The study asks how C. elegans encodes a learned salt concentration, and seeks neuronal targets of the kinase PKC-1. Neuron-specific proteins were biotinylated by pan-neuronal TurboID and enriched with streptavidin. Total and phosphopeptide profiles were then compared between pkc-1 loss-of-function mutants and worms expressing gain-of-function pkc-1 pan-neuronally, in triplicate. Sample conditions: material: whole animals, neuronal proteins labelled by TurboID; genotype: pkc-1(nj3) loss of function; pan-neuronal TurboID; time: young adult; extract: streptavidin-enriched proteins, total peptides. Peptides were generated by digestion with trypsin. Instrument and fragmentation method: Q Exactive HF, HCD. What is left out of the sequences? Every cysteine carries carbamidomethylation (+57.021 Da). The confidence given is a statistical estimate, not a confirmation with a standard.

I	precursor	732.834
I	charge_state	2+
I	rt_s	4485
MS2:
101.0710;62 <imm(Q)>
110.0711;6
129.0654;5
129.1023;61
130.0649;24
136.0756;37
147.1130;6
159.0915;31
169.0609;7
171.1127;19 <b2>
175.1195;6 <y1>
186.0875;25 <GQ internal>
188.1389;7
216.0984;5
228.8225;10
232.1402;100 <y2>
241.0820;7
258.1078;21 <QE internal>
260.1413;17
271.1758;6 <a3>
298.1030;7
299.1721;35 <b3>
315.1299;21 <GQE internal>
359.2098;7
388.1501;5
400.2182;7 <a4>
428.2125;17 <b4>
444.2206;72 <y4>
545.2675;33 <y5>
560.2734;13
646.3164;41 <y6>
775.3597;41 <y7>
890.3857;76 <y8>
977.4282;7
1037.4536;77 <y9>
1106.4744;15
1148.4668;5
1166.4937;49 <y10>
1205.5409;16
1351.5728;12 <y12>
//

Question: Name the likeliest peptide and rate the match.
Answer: LGQEFDETTPDGR (prob. 99%)